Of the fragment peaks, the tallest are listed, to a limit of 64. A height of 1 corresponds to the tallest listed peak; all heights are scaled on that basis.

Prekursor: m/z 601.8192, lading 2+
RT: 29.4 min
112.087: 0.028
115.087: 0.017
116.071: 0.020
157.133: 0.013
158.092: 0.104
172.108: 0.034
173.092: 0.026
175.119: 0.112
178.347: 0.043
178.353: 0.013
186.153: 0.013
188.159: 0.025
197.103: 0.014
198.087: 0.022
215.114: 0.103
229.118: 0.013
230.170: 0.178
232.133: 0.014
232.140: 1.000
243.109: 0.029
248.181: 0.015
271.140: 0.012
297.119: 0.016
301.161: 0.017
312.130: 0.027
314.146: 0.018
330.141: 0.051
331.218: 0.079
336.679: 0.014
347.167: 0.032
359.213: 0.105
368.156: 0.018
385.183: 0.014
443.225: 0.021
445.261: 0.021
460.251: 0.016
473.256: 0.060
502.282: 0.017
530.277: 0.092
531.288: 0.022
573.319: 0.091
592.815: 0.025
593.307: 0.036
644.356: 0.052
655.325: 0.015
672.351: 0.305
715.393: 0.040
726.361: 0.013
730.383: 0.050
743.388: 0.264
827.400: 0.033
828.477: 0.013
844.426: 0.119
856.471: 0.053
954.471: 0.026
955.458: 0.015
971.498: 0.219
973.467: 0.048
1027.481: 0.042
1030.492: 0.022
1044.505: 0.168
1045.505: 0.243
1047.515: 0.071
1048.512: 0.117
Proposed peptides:
1) (tmt)-ENGAAALDGR (confidence 99%)
Calculated monoisotopic mass: 1201.6254 Da
Precursor mass error: -1.3 ppm
Share of listed intensity explained: 74%
Bond coverage: 8 of 9
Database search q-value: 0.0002
Protein: Synaptojanin-2-binding protein (SYNJ2BP, P57105)
Location: 49-58
Order not fixed by the main ion series: none
Annotation:
112.087: 0.028 Imm-R-NH3
115.087: 0.017 ?
116.071: 0.020 ?
157.133: 0.013 ?
158.092: 0.104 y1-NH3
172.108: 0.034 ?
173.092: 0.026 ?
175.119: 0.112 y1
178.347: 0.043 ?
178.353: 0.013 ?
186.153: 0.013 ?
188.159: 0.025 ?
197.103: 0.014 ?
198.087: 0.022 ?
215.114: 0.103 y2-NH3
229.118: 0.013 internal LD
230.170: 0.178 intact tag
232.133: 0.014 ?
232.140: 1.000 y2
243.109: 0.029 internal NGA
248.181: 0.015 ?
271.140: 0.012 internal GAAA
297.119: 0.016 ?
301.161: 0.017 ?
312.130: 0.027 ?
314.146: 0.018 internal NGAA
330.141: 0.051 y3-NH3
331.218: 0.079 a1
336.679: 0.014 ?
347.167: 0.032 y3
359.213: 0.105 b1
368.156: 0.018 ?
385.183: 0.014 ?
443.225: 0.021 y4-NH3
445.261: 0.021 a2
460.251: 0.016 y4
473.256: 0.060 b2
502.282: 0.017 a3
530.277: 0.092 b3
531.288: 0.022 y5
573.319: 0.091 ?
592.815: 0.025 parent-H2O^2
593.307: 0.036 parent-NH3^2
644.356: 0.052 a5
655.325: 0.015 b5-NH3
672.351: 0.305 b5
715.393: 0.040 a6
726.361: 0.013 b6-NH3
730.383: 0.050 y8
743.388: 0.264 b6
827.400: 0.033 y9-NH3
828.477: 0.013 a7
844.426: 0.119 y9
856.471: 0.053 b7
954.471: 0.026 b8-NH3
955.458: 0.015 ?
971.498: 0.219 b8
973.467: 0.048 ?
1027.481: 0.042 ?
1030.492: 0.022 ?
1044.505: 0.168 ?
1045.505: 0.243 ?
1047.515: 0.071 ?
1048.512: 0.117 ?

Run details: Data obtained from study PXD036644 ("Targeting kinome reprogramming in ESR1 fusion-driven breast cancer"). The study covers Homo sapiens and Mus musculus. Cryo-pulverized tumors lysed in 8M urea, LysC/trypsin digested, TMT11 labelled, high-pH RP fractionated (96 to 25 fractions); Fe-NTA phosphopeptide enrichment; Easy-nLC 1200 with Orbitrap Fusion Lumos, HCD. The proteins underwent trypsin digestion. Fragmentation technique: HCD.